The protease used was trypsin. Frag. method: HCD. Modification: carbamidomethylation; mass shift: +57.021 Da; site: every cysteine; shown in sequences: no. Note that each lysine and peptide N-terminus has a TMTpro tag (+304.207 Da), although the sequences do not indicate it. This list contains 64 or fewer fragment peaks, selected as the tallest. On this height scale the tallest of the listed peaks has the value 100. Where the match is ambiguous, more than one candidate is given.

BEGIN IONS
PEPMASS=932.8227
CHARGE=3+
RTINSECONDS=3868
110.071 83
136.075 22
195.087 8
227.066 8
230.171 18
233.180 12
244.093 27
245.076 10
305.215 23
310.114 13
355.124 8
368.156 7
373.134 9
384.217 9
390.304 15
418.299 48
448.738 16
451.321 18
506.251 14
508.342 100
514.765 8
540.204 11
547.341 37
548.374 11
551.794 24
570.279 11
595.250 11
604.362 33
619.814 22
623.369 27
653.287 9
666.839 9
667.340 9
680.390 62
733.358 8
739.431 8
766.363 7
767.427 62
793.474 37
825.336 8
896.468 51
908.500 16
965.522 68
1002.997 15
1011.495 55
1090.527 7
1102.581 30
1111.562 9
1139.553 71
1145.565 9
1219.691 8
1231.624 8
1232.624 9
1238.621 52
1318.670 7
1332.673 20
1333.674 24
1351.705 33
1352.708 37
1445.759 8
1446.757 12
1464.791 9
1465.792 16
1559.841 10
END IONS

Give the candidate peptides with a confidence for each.
IEGYEDQVLITEHGDLGN[Deamidated]GK, 99%

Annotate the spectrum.
* 508.342 = y2
* 110.071 = immonium H
* 1139.553 = b7
* 965.522 = y7
* 767.427 = b4
* 680.390 = y4
* 1011.495 = b6
* 1238.621 = b8
* 896.468 = b5
* 418.299 = b1
* 793.474 = y5
* 1352.708 = b9 isotope
* 547.341 = b2
* 1351.705 = b9
* 604.362 = b3
* 1102.581 = y8
* 623.369 = y3
* 244.093 = int. DQ
* 1333.674 = y10 isotope
* 551.794 = y8 2+
* 305.215 = intact tag
* 136.075 = immonium Y
* 1332.673 = y10
* 451.321 = y1
* 1465.792 = b10 isotope
* 908.500 = y6
* 390.304 = a1
* 310.114 = int. HGD
* 1446.757 = y11 isotope
* 245.076 = int. ED
* 1464.791 = b10
* 373.134 = int. EDQ
* 667.340 = y10 2+ isotope
* 1111.562 = a7
* 666.839 = y10 2+
* 1232.624 = y9 isotope
* 195.087 = int. HG
* 1231.624 = y9
* 1445.759 = y11
* 739.431 = a4
* 355.124 = int. EDQ-H2O
* 227.066 = int. ED-H2O
* 368.156 = int. TEH

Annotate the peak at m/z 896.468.
The ion at m/z 896.468 is b5, corresponding to the first 5 residues (IEGYE), charge 1+.